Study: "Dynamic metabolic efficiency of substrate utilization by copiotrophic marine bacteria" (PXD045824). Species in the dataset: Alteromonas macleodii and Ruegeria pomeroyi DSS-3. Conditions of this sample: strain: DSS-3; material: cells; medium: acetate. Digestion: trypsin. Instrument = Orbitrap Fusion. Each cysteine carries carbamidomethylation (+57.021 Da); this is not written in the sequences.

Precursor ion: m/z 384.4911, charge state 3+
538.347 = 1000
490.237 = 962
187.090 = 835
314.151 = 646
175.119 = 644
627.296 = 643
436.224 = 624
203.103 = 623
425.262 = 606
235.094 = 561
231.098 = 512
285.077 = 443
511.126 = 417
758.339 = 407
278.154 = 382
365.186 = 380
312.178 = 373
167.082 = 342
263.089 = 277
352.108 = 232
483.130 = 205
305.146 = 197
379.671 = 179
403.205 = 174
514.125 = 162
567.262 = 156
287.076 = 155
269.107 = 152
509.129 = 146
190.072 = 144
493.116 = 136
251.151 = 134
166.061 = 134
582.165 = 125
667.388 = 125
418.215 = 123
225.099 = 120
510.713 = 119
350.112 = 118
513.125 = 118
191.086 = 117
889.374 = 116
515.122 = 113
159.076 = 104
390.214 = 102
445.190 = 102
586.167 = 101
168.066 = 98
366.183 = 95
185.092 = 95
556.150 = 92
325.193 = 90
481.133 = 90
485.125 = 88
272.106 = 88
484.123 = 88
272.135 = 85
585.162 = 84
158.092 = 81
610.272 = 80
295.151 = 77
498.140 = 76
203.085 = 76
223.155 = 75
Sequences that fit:
  MMMMHSNNR (firm, 99%)
PTMs: none; Elemental formula: C43H74N16O13S4; Share of listed intensity explained: 33%; Source protein: Elongation factor G (fusA, Q5LMR4); Taxon: Ruegeria pomeroyi; Order taken from the database: none
Peak assignments:
538.347 = 1000 [unknown]
490.237 = 962 [y4]
187.090 = 835 [unknown]
314.151 = 646 [y5++]
175.119 = 644 [y1]
627.296 = 643 [y5]
436.224 = 624 [unknown]
203.103 = 623 [unknown]
425.262 = 606 [unknown]
235.094 = 561 [a2]
231.098 = 512 [unknown]
285.077 = 443 [unknown]
511.126 = 417 [unknown]
758.339 = 407 [y6]
278.154 = 382 [unknown]
365.186 = 380 [unknown]
312.178 = 373 [unknown]
167.082 = 342 [unknown]
263.089 = 277 [b2]
352.108 = 232 [unknown]
483.130 = 205 [unknown]
305.146 = 197 [y5-H2O++]
379.671 = 179 [y6++]
403.205 = 174 [y3]
514.125 = 162 [unknown]
567.262 = 156 [unknown]
287.076 = 155 [unknown]
269.107 = 152 [unknown]
509.129 = 146 [unknown]
190.072 = 144 [unknown]
493.116 = 136 [unknown]
251.151 = 134 [unknown]
166.061 = 134 [unknown]
582.165 = 125 [unknown]
667.388 = 125 [unknown]
418.215 = 123 [unknown]
225.099 = 120 [unknown]
510.713 = 119 [y8++]
350.112 = 118 [unknown]
513.125 = 118 [unknown]
191.086 = 117 [unknown]
889.374 = 116 [y7]
515.122 = 113 [unknown]
159.076 = 104 [unknown]
390.214 = 102 [unknown]
445.190 = 102 [y7++]
586.167 = 101 [unknown]
168.066 = 98 [unknown]
366.183 = 95 [unknown]
185.092 = 95 [unknown]
556.150 = 92 [unknown]
325.193 = 90 [unknown]
481.133 = 90 [unknown]
485.125 = 88 [unknown]
272.106 = 88 [unknown]
484.123 = 88 [unknown]
272.135 = 85 [y2-NH3]
585.162 = 84 [unknown]
158.092 = 81 [y1-NH3]
610.272 = 80 [y5-NH3]
295.151 = 77 [unknown]
498.140 = 76 [unknown]
203.085 = 76 [unknown]
223.155 = 75 [unknown]